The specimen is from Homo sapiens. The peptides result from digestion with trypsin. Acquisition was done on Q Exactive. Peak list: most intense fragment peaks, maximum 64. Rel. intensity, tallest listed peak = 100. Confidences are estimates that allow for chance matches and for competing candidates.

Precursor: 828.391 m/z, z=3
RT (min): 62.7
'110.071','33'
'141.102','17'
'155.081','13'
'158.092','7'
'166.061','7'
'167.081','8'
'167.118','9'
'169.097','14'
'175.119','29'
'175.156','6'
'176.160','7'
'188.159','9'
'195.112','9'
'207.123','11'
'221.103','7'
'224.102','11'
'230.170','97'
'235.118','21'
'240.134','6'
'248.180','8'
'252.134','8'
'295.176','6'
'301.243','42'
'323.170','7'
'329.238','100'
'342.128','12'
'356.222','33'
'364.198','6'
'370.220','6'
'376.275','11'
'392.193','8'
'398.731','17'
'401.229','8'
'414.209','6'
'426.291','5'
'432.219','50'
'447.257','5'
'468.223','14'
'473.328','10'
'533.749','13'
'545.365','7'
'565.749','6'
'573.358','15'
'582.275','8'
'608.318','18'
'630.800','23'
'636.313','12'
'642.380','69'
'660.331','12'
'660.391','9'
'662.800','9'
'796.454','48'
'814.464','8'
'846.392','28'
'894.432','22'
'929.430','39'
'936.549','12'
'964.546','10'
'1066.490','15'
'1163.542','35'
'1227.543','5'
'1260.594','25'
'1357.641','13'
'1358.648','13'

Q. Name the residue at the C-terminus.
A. Arginine, written R.

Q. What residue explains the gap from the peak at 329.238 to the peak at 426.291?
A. Delta = 97.053; match: proline (P) (residue mass 97.053).

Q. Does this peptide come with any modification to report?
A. Yes, it carries a TMT 6/10/11-plex tag on the N-terminus, phosphorylation on S4 and oxidation on M13.

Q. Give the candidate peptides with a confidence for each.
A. [TMT6plex]-VPFS[Phospho]PGPAPPPHM[Oxidation]GELDQER
Posterior probability: 0.99

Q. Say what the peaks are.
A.
b1: 329.238
intact tag: 230.170
b4-98: 642.380
y3: 432.219
b6-98: 796.454
a1: 301.243
y8-64: 929.430
y10-64: 1163.542
Imm-H: 110.071
y1: 175.119
y7: 846.392
y11-64: 1260.594
y11-64^2: 630.800
b6: 894.432
int(PH): 235.118
int(PA-28): 141.102
y9-64: 1066.490
b3: 573.358
int(PA): 169.097
int(PG): 155.081
y12-64 iso1: 1358.648
y9-64^2: 533.749
y12-64: 1357.641
y5: 660.331
int(PH-28): 207.123
b8-98: 964.546
int(PP-28): 167.118
int(PP): 195.112
y11^2: 662.800
int(PGP): 252.134
y1-17: 158.092
a3: 545.365
int(PGPA): 323.170
y3-18: 414.209
y9^2: 565.749
b2: 426.291
y10: 1227.543

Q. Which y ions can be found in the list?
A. y1, y3, y5, y7, y9, y10 and y11.

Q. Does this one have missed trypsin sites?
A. None.

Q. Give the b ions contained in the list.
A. b1, b2, b3 and b6.

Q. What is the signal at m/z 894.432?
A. The annotation at m/z 894.432 is b6, which stands for the first 6 residues (VPFSPG), charge 1+.